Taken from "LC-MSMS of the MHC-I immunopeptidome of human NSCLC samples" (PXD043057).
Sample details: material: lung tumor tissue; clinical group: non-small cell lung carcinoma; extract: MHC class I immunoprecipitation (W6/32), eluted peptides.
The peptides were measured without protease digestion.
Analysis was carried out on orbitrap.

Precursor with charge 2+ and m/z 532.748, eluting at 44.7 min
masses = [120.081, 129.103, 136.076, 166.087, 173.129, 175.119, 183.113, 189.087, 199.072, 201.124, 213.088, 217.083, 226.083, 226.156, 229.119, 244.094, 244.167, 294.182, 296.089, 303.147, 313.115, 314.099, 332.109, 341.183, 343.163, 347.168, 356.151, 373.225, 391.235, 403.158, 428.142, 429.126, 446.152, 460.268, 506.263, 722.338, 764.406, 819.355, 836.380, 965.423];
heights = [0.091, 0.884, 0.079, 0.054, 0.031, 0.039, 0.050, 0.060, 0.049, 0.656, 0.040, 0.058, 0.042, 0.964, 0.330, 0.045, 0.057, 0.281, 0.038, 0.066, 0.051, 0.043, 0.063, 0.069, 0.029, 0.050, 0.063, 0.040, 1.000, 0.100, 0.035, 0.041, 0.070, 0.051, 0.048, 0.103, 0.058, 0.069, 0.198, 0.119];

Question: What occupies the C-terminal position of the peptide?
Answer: Phenylalanine (F).

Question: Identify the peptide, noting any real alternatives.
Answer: VENSEDPKF
Conf.: confident, 99%
Alternative assignments: none

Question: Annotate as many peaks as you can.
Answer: 391.235: y3, 226.156: PK internal, 201.124: a2, 229.119: b2, 294.182: y2, 836.380: y7, 965.423: y8, 722.338: y6, 120.081: F immonium, 446.152: NSED internal, 819.355: y7-NH3, 341.183: DPK internal, 332.109: SED internal, 189.087: SE-CO internal, 217.083: SE internal, 166.087: y1, 199.072: SE-H2O internal, 506.263: y4, 244.094: EN internal, 314.099: SED-H2O internal, 226.083: EN-H2O internal, 213.088: DP internal, 373.225: y3-H2O, 343.163: b3